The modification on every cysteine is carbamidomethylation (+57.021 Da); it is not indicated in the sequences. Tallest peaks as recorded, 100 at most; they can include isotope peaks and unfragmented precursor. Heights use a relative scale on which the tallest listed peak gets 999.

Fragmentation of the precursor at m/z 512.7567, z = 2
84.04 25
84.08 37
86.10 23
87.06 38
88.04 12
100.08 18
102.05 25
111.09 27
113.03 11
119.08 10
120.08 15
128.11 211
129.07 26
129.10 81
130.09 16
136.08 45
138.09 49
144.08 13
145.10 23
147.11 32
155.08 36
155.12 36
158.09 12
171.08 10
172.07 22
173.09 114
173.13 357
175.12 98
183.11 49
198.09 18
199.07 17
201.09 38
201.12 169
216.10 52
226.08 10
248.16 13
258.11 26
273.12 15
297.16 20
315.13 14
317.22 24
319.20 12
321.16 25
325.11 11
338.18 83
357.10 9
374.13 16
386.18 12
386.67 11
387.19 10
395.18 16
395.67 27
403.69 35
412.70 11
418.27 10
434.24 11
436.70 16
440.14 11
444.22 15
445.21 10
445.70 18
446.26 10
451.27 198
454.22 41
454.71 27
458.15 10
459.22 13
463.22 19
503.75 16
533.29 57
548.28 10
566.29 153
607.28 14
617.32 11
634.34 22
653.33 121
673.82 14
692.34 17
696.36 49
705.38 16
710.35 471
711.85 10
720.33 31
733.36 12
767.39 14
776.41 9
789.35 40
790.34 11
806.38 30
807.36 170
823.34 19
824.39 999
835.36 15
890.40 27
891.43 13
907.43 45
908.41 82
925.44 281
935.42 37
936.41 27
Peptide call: VTNGSDLYR (prob. 0.99)
PTMs: none
Calculated mass: 1023.4985 Da
Precursor mass error: +0.3 ppm
Matched intensity: 71%
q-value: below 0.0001
From protein: Protease Do-like 1 (KIW84_011471, A0A9D5GUQ2)
Measured neutral mass: 1023.499 Da
Order not fixed by the main ion series: none
Assignments: immonium L/I (86.10) | immonium N (87.06) | immonium D (88.04) | immonium Y (136.08) | int. NG-28 (144.08) | y1-17 (158.09) | int. NG (172.07) | a2 (173.13) | y1 (175.12) | b2-18 (183.11) | int. TN-18 (198.09) | b2 (201.12) | int. TN (216.10) | int. TNG (273.12) | b3-18 (297.16) | y2-17 (321.16) | y2 (338.18) | int. NGSD (374.13) | y7-18^2 (403.69) | y7^2 (412.70) | y3-17 (434.24) | y3 (451.27) | y8-18^2 (454.22) | y8-17^2 (454.71) | b5 (459.22) | y8^2 (463.22) | parent-18^2 (503.75) | y4-18 (548.28) | y4 (566.29) | y5 (653.33) | y6-18 (692.34) | y6 (710.35) | y7-18 (806.38) | y7-17 (807.36) | y7 (824.39) | y8-18 (907.43) | y8-17 (908.41) | y8 (925.44)

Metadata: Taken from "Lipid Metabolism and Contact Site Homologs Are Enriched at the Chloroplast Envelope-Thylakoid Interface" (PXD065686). Organism of origin: Lathyrus oleraceus. Experimental condition: material: chloroplast membrane fraction; extract: sucrose gradient membrane fraction, in-gel tryptic digest. Enzyme used for proteolysis: trypsin. Spectra from Orbitrap Eclipse.